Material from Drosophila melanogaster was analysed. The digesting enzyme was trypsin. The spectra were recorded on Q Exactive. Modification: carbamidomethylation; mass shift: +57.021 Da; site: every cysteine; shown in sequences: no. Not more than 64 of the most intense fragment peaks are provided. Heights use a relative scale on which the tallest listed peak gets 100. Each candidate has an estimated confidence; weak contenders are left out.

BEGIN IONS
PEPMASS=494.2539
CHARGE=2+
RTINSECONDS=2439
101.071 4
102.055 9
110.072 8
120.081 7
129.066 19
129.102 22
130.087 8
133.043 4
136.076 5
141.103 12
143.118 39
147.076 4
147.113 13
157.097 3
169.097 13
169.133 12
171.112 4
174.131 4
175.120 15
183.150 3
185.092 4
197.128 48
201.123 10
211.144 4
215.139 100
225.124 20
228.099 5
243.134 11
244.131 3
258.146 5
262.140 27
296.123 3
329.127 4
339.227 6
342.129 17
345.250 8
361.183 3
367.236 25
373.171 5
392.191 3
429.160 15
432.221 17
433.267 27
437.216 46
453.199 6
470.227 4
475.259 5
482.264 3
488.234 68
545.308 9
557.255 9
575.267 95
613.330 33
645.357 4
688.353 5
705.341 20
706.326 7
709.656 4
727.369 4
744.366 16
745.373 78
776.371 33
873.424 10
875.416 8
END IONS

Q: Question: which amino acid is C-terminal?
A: Lysine, symbol K.

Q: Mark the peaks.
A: 215.139 a2, 575.267 y5, 745.373 y7, 488.234 y4, 143.118 int(IG-CO), 262.140 y2, 129.102 y1-H2O, 225.124 b2-H2O, 342.129 int(PED), 429.160 int(SPED), 147.113 y1, 243.134 b2, 201.123 int(IS), 102.055 a1, 557.255 y5-H2O, 130.087 y1-NH3, 688.353 y6, 373.171 y3-H2O, 258.146 int(GIS), 727.369 y7-H2O, 185.092 int(SP), 171.112 int(IG), 470.227 y4-H2O, 157.097 int(SP-CO), 482.264 b5-H2O, 244.131 y2-H2O

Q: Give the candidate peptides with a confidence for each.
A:
  EIGISPEDK: 99%

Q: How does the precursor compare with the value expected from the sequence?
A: A theoretical m/z of 494.2533 puts the error at +1.2 ppm.

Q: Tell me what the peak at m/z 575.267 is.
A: mz=575.267; ion=y5; description=the last 5 residues (SPEDK), charge 1+

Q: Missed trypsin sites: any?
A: No.

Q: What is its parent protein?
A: Proline dehydrogenase 1, mitochondrial (slgA, Q04499), residues 587 to 595.